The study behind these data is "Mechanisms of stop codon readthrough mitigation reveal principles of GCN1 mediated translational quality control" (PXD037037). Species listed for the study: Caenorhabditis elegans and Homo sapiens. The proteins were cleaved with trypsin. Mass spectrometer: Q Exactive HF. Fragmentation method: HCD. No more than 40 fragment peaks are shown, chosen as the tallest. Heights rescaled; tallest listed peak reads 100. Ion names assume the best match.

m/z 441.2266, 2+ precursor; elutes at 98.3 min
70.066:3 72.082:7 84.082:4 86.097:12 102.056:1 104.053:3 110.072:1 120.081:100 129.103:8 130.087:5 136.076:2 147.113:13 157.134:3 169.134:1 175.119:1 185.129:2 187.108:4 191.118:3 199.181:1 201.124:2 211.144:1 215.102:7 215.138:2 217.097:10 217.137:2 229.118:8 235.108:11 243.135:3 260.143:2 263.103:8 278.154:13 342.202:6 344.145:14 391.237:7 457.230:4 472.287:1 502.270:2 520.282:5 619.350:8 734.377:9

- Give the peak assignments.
  147.113 [y1] | 278.154 [y2] | 391.237 [y3] | 520.282 [y4] | 619.350 [y5] | 734.377 [y6] | 263.103 [b2] | 129.103 [y1-H2O] | 130.087 [y1-NH3] | 260.143 [y2-H2O] | 502.270 [y4-H2O] | 235.108 [a2] | 187.108 [internal-DV-CO] | 201.124 [internal-VE-CO] | 215.102 [internal-DV] | 215.138 [internal-EL-CO] | 229.118 [internal-VE] | 243.135 [internal-EL] | 342.202 [internal-VEL] | 344.145 [internal-DVE] | 457.230 [internal-DVEL] | 72.082 [immonium V] | 84.082 [immonium K-NH3] | 86.097 [immonium L/I] | 102.056 [immonium E] | 104.053 [immonium M] | 120.081 [immonium F]

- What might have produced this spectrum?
  FDVELMK
Confidence in the match: 99%
Lower-ranked matches: nothing close

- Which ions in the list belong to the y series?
  y1, y2, y3, y4, y5 and y6.